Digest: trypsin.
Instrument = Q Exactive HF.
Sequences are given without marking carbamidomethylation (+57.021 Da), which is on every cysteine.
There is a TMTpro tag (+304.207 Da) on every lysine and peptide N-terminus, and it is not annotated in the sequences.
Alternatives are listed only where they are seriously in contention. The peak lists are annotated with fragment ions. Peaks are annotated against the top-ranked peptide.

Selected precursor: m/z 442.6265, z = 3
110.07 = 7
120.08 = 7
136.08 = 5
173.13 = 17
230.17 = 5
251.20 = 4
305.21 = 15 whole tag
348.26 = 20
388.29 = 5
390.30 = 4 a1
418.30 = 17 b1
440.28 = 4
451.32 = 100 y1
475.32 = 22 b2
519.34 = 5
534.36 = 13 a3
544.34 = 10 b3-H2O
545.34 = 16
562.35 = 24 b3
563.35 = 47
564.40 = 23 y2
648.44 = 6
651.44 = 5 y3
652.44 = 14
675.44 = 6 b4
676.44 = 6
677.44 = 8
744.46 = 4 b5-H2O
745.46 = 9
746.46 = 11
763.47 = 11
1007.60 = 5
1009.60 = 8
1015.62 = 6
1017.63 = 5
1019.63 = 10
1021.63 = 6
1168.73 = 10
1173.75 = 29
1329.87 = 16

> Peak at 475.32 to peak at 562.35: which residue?
The spacing of 87.03 matches serine (S), whose residue mass is 87.03.

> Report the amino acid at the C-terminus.
Lysine, i.e. K.

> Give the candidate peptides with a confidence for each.
LGSLSLK (probable, 90%); LGSISLK (unlikely, 5%)